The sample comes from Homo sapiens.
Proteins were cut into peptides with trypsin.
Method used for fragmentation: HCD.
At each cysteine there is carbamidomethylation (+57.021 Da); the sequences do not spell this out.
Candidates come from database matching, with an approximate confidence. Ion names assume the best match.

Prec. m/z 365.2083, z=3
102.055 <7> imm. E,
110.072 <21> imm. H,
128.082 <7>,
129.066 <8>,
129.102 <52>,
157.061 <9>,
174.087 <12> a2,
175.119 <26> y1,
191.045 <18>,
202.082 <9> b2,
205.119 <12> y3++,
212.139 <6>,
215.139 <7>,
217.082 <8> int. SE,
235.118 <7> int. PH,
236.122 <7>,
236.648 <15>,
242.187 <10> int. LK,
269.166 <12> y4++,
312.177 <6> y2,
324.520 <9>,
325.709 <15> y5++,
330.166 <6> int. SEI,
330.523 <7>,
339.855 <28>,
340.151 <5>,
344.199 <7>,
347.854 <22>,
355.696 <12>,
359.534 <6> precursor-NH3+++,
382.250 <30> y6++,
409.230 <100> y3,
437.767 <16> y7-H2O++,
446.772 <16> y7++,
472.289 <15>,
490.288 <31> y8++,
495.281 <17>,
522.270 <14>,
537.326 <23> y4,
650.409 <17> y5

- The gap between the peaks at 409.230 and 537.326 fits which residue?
  A difference of 128.096 is observed; it matches lysine (K), residue mass 128.095.

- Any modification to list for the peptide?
  None.

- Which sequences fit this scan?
  NSEILKPHR, 99%

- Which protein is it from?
  Zinc finger protein 79 (ZNF79, Q15937), residues 181 to 189.

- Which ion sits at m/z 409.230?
  Peak m/z 409.230 -> y3: the last 3 residues (PHR), charge 1+.

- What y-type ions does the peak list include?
  y1, y2, y3, y4, y5, y6, y7 and y8.